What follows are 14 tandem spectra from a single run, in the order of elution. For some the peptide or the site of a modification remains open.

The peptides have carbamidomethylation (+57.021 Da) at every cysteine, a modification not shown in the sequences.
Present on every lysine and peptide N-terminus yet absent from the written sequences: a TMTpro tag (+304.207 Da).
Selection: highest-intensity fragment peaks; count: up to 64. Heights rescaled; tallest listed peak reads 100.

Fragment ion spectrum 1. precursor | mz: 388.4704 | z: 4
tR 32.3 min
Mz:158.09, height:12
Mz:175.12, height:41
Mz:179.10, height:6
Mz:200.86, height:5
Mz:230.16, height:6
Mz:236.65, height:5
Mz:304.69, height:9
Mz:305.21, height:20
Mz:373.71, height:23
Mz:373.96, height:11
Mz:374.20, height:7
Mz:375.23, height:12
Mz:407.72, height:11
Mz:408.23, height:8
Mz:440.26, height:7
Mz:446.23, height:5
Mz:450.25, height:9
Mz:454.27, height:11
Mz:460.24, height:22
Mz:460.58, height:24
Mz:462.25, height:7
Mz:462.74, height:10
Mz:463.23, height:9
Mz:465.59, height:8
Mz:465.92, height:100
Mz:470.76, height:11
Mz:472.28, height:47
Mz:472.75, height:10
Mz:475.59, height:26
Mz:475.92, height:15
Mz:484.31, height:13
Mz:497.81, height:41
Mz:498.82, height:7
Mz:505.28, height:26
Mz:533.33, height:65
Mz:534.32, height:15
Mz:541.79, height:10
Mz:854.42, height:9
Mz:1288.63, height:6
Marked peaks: {"175.12": "y1", "375.23": "y3", "472.28": "y4", "236.65": "y4²⁺", "407.72": "y7²⁺", "304.69": "b2²⁺", "462.25": "b5²⁺", "158.09": "y1-NH3", "454.27": "y4-H2O", "541.79": "y9-NH3²⁺", "305.21": "intact tag"}
Leading candidate: FREGERPSLR
Reliability: 95%
Modifications: only the fixed ones
Molecular formula: C61[13C]7H112N20[15N]2O19
Matched intensity: 27%

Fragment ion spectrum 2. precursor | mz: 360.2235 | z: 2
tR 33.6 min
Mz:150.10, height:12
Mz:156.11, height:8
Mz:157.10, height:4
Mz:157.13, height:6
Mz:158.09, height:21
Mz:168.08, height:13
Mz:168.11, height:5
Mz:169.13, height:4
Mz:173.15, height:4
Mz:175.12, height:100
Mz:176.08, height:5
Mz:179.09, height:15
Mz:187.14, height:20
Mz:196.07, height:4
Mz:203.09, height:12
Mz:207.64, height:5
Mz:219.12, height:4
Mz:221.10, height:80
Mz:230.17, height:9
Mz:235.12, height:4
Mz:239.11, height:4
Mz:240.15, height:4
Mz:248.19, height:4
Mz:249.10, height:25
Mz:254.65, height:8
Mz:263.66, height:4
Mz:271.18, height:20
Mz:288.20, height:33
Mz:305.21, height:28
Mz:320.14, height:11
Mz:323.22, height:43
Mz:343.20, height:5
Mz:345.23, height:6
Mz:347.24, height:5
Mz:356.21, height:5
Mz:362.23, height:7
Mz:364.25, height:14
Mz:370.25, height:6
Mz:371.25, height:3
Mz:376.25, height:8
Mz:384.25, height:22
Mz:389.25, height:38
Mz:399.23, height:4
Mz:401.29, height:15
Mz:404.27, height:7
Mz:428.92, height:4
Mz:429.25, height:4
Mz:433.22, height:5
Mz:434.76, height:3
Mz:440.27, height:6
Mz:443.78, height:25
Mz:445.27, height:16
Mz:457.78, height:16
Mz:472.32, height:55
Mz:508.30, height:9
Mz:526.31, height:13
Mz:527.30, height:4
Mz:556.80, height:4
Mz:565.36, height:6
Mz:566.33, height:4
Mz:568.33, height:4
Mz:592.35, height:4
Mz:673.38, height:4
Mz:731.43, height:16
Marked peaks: nothing assigned
Leading candidate: no peptide assigned

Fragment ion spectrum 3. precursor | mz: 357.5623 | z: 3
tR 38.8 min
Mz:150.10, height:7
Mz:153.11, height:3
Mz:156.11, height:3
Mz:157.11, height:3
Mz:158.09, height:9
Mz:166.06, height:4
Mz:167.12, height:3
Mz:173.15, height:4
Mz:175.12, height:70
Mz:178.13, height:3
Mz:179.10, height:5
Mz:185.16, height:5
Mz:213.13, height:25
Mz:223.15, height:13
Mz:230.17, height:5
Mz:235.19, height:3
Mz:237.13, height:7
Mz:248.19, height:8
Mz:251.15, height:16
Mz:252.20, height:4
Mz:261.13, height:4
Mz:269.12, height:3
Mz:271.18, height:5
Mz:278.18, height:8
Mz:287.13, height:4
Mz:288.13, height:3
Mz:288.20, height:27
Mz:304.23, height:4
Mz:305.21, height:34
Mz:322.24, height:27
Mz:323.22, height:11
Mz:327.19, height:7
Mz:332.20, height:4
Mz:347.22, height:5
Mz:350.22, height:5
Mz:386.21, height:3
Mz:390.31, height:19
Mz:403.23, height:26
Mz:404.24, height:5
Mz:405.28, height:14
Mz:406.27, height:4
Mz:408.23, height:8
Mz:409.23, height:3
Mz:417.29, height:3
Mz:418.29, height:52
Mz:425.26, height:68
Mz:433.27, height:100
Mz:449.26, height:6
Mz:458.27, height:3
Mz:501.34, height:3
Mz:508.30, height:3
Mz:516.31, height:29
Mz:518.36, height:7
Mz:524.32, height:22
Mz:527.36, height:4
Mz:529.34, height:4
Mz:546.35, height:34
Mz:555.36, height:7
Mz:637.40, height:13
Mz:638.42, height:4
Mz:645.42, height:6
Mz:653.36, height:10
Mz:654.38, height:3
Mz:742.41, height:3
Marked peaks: nothing assigned
Leading candidate: unidentified

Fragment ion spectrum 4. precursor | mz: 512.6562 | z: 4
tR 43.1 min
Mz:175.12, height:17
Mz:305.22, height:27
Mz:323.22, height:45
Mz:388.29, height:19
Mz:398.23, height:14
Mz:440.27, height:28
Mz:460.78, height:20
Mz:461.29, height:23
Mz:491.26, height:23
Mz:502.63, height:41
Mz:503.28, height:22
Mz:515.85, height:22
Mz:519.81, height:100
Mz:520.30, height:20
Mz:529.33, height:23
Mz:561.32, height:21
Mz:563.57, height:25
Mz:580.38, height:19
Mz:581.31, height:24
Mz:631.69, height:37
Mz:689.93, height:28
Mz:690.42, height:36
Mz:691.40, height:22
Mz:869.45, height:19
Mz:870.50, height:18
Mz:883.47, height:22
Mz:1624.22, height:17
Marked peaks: nothing assigned
Leading candidate: none found

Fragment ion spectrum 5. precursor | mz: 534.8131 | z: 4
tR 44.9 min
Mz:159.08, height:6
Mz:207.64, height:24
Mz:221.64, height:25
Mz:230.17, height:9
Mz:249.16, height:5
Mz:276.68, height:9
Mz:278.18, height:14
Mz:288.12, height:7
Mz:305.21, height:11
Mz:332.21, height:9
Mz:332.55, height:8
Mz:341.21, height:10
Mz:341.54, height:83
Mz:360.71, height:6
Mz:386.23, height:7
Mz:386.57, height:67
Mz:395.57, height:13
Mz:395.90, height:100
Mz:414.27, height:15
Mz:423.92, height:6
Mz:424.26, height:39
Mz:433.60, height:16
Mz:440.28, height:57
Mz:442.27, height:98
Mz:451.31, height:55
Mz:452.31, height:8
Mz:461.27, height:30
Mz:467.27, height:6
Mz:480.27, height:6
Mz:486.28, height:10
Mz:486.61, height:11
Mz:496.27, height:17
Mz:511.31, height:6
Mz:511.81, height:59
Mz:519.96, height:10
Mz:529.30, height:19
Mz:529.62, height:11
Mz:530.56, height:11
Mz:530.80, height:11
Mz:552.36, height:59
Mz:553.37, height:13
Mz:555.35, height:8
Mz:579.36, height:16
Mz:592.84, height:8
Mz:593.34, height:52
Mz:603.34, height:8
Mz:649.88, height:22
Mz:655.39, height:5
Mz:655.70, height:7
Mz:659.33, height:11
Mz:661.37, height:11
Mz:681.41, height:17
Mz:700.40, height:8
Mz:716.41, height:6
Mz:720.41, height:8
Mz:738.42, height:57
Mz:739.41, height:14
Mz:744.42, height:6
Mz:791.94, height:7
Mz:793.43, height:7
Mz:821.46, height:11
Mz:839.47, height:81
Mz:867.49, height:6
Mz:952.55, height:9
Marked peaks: nothing assigned
Leading candidate: unidentified

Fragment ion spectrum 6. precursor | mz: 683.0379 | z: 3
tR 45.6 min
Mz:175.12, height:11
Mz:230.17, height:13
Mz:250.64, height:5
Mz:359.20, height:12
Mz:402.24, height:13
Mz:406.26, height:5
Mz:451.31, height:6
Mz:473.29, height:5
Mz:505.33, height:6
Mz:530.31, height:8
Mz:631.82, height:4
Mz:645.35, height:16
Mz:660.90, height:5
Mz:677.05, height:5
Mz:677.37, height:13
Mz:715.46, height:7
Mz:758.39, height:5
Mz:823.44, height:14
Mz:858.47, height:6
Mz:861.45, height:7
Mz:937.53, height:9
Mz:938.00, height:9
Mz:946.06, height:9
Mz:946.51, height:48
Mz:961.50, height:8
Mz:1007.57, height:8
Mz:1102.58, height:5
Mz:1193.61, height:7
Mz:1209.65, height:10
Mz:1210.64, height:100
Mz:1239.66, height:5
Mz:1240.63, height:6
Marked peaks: {"175.12": "y1", "402.24": "y3", "473.29": "b6²⁺", "530.31": "b7²⁺", "645.35": "b9²⁺", "823.44": "b12²⁺", "677.05": "precursor-H2O³⁺", "677.37": "precursor-NH3³⁺"}
Leading candidate: RNLGSINTELQDVQR
Reliability: 75%

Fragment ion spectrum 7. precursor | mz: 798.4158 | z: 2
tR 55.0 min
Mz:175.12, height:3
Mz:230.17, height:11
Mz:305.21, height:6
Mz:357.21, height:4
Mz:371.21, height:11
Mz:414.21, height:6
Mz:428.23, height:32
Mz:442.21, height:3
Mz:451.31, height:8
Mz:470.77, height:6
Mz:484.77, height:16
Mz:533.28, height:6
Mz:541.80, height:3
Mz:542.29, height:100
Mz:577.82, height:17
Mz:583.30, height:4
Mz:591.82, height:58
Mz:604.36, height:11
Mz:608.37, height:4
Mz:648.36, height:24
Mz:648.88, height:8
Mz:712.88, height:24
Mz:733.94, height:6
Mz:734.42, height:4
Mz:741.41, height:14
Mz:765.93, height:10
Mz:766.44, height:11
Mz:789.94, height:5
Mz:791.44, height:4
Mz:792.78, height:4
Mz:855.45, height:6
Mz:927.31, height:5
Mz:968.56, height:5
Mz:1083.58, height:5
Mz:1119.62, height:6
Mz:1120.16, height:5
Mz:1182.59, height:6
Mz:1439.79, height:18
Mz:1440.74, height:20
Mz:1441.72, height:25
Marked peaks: nothing assigned
Leading candidate: none found

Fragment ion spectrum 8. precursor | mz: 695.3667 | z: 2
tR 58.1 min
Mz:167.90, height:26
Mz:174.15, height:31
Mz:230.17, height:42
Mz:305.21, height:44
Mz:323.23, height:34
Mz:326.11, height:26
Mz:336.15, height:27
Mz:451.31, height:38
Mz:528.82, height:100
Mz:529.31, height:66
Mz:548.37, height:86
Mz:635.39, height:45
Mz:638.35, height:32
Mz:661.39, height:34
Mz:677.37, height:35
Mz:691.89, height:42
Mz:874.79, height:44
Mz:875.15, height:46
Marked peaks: nothing assigned
Leading candidate: none found

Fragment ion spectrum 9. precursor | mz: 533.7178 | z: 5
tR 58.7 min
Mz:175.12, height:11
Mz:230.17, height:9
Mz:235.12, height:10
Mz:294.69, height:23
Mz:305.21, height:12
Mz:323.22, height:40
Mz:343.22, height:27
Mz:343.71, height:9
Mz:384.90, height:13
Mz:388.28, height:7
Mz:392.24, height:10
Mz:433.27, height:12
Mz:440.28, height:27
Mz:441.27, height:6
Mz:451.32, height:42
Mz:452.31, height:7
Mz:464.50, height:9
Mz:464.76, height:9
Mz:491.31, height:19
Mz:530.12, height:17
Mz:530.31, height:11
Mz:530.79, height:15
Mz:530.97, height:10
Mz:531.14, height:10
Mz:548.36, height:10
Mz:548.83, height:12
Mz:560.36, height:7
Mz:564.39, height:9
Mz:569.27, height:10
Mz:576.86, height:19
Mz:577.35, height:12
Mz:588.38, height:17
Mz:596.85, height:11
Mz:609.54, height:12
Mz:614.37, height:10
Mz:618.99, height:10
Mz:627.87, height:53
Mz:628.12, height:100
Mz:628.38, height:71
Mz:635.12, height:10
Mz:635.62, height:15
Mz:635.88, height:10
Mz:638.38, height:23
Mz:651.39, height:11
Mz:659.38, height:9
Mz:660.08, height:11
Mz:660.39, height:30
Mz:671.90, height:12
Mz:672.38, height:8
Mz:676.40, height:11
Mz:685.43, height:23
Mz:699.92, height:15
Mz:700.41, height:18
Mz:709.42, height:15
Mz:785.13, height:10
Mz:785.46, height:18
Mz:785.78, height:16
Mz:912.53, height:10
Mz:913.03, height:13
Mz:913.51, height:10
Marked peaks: nothing assigned
Leading candidate: not identified

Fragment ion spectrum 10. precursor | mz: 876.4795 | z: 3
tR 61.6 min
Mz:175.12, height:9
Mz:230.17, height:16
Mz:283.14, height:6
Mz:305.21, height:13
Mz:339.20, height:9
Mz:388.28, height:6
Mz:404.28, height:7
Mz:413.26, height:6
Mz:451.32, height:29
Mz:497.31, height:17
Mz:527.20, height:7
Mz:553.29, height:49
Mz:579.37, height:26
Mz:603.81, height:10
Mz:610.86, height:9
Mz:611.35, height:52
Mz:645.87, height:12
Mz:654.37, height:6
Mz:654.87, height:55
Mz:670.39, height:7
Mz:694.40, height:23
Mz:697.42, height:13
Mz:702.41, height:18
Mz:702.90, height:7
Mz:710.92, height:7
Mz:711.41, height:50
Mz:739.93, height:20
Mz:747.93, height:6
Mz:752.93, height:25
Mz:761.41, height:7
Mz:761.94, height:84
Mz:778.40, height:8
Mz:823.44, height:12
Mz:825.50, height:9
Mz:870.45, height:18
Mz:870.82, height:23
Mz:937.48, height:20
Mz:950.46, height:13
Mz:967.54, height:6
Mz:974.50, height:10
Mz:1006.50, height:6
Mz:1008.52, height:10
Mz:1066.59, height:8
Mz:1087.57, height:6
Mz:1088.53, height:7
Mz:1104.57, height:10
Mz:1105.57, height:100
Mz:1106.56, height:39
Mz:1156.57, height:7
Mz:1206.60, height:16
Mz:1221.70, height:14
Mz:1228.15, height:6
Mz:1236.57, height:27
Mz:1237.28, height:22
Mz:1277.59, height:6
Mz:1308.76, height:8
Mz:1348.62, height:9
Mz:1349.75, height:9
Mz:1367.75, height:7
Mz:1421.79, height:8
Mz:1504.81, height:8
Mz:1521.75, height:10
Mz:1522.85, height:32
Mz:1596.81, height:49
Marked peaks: nothing assigned
Leading candidate: no peptide assigned

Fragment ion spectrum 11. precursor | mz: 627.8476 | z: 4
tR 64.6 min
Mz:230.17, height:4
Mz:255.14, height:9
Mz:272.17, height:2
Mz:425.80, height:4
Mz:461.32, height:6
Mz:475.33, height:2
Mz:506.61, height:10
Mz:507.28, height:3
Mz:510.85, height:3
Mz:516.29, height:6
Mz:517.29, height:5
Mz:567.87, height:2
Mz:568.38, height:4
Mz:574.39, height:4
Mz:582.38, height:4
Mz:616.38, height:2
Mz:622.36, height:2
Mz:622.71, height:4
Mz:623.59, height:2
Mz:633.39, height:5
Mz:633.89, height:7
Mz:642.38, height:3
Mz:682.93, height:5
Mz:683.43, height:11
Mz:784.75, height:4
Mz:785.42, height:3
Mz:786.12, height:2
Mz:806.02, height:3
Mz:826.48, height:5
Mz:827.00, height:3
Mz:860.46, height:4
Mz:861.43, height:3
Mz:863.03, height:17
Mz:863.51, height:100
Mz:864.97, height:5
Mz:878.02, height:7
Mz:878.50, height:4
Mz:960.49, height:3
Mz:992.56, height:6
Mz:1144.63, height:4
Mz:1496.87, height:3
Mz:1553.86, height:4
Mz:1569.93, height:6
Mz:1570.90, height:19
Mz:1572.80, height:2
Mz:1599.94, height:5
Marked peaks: nothing assigned
Leading candidate: no confident match

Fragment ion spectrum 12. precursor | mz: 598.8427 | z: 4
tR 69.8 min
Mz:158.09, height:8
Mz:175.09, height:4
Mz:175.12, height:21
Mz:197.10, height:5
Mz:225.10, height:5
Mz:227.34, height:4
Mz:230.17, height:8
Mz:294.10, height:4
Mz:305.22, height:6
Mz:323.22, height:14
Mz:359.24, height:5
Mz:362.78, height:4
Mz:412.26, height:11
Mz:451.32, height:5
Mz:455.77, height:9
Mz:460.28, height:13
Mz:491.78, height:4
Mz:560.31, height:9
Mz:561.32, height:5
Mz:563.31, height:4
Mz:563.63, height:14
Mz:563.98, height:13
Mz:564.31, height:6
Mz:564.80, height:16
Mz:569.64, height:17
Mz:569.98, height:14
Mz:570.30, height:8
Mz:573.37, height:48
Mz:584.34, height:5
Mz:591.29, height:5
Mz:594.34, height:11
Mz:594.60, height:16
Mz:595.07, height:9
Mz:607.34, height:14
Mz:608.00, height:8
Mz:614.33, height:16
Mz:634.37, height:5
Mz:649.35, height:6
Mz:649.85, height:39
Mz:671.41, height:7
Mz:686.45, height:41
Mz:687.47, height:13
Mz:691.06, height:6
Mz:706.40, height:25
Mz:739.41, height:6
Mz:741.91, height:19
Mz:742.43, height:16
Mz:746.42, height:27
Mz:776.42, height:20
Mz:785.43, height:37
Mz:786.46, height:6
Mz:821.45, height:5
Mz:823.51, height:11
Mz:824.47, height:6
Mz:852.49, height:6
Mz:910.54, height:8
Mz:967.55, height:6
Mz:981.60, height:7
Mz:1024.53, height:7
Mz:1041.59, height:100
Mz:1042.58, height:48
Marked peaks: nothing assigned
Leading candidate: no peptide assigned

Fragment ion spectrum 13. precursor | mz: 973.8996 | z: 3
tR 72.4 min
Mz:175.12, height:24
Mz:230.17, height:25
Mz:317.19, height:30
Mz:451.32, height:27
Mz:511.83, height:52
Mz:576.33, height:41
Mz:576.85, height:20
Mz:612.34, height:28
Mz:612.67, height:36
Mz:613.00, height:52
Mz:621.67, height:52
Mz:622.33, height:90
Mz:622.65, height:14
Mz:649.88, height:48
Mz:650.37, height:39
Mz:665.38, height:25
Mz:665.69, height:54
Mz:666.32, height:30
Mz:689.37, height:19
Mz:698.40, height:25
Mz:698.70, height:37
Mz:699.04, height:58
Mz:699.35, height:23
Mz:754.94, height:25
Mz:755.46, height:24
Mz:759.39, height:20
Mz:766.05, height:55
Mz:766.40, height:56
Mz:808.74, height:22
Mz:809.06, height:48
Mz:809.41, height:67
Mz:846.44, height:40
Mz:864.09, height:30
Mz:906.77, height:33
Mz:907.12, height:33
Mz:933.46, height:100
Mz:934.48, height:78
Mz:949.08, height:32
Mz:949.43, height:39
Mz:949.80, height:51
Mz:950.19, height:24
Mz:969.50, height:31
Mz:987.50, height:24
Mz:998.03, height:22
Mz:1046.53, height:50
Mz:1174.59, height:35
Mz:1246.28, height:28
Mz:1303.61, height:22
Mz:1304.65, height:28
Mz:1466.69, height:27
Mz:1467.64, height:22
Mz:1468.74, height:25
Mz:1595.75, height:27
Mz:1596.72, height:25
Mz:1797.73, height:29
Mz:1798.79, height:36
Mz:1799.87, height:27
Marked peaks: nothing assigned
Leading candidate: unassigned

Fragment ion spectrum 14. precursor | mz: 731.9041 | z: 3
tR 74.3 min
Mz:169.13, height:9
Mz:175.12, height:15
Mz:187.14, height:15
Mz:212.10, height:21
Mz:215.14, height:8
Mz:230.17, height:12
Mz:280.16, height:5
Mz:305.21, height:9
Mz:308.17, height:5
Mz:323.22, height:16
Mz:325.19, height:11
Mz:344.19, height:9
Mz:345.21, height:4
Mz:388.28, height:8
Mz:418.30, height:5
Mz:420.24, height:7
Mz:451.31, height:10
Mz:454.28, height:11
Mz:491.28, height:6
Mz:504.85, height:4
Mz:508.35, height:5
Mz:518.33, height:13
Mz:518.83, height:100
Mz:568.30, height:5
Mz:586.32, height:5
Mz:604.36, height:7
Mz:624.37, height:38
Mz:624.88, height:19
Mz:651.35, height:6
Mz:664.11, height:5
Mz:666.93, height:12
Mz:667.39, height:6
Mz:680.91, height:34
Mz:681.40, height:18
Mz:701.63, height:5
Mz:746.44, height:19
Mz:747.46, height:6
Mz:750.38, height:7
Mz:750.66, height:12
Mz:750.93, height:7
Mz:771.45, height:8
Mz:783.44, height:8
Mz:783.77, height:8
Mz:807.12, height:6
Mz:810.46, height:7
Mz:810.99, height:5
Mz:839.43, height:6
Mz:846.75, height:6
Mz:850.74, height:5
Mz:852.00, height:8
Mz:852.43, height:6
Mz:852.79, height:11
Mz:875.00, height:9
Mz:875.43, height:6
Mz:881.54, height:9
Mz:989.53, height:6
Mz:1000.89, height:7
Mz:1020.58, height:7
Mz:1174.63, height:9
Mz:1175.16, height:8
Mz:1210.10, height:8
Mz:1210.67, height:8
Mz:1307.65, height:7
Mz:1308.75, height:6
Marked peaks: nothing assigned
Leading candidate: no confident match

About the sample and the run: Organisms in this study: Homo sapiens and Bos taurus. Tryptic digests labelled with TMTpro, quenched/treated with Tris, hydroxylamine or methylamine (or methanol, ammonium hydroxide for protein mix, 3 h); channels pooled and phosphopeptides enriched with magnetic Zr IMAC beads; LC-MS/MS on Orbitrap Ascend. Recorded for this sample: strain: Expi293; material: cell line tryptic peptides; treatment: Tris quench. The digestion used trypsin. Acquired on Orbitrap Ascend with HCD.